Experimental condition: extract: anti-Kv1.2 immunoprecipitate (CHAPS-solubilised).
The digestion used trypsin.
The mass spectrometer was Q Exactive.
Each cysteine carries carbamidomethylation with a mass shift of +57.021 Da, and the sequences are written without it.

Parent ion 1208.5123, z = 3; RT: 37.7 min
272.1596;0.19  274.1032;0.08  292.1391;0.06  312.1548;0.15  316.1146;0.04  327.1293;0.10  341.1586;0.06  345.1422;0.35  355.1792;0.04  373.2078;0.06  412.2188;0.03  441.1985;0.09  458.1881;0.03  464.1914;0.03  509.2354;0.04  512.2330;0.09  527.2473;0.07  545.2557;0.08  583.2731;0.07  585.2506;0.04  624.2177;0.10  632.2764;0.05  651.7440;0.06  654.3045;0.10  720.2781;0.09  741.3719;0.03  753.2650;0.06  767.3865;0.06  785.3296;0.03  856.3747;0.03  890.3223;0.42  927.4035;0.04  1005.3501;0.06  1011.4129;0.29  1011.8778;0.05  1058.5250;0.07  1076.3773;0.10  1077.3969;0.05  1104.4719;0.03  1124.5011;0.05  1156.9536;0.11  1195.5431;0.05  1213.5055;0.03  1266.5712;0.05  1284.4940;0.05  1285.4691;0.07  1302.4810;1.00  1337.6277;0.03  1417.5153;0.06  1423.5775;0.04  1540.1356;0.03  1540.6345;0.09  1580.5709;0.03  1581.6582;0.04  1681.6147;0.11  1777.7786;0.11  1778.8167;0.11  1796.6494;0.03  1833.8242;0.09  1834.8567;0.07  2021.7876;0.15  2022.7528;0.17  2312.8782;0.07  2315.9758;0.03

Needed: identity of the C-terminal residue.
R, that is, arginine.

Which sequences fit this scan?
TVATGDPVDEAAALPGHPQDTYDPEADHECCER (0.99)

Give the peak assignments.
| m/z | ion |
|---|---|
| 1302.48 | y10 |
| 890.32 | y6 |
| 345.14 | internal QDT |
| 272.16 | b3 |
| 312.15 | internal DPV |
| 1681.61 | y13 |
| 1156.95 | y19^2+ |
| 327.13 | internal QDT-H2O |
| 624.22 | y4 |
| 1076.38 | y8 |
| 512.23 | internal PVDEA |
| 441.20 | internal PVDE |
| 1540.63 | y27^2+ isotope |
| 720.28 | internal PQDTYD |
| 545.26 | b6 |
| 274.10 | internal TGD |
| 527.25 | b6-H2O |
| 583.27 | internal PVDEAA |
| 2312.88 | y19 |
| 1285.47 | y10-NH3 |
| 292.14 | internal PGH |
| 1005.35 | y7 |
| 651.74 | y10^2+ |
| 1417.52 | y11 |
| 753.27 | y5 |
| 373.21 | b4 |
| 632.28 | internal PGHPQD |
| 316.11 | internal DEA |
| 1580.57 | y12 |
| 1540.14 | y27^2+ |
| 1213.51 | y20^2+ |
| 741.37 | b8 |
| 1796.65 | y14 |
| 464.19 | y3 |
| 412.22 | b5-H2O |

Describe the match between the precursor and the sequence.
m/z calculated: 1208.5144. Resulting error: -1.7 ppm.

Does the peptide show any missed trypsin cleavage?
There are none.

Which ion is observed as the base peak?
m/z 1302.4810, ion y10, the last 10 residues (PEADHECCER), charge 1+.